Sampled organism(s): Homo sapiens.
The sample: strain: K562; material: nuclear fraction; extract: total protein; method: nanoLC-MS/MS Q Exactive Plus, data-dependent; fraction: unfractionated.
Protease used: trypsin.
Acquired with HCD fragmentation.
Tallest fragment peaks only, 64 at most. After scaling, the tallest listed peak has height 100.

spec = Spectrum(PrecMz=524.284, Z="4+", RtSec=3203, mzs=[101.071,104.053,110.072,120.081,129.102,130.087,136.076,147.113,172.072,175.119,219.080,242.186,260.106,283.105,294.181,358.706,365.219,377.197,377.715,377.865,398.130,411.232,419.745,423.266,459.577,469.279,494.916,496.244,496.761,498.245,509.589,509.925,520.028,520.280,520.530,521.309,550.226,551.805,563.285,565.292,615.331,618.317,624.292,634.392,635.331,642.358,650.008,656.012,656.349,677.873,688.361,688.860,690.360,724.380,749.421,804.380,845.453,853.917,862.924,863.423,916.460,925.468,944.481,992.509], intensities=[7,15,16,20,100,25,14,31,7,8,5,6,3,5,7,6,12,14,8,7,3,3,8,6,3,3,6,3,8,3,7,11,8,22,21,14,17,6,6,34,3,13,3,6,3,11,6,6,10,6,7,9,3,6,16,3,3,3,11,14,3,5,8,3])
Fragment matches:
129.102,y1-H2O
565.292,y10++
147.113,y1
130.087,y1-NH3
520.280,internal LKDY
120.081,imm F
110.072,imm H
136.076,imm Y
377.197,y10+++
863.423,y15++ M+1
618.317,y16+++
862.924,y15++
656.349,y17+++ M+1
688.860,y12++ M+1
520.028,p-NH3++++
496.761,y9++
688.361,y12++
656.012,y17+++
358.706,y7++
551.805,b9++
650.008,b17+++
242.186,b2
853.917,y15-H2O++
916.460,b16-NH3++
992.509,y9
845.453,y8
Candidate sequences:
  KLKDYAFVHFEDRGAAVK (firm, 99%)
Modifications: none
Elemental formula: C97H148N26O26
Calculated monoisotopic mass: 2093.1058 Da
Bonds covered: 9 of 17
Protein's organism: Homo sapiens
Observed mass: 2093.107 Da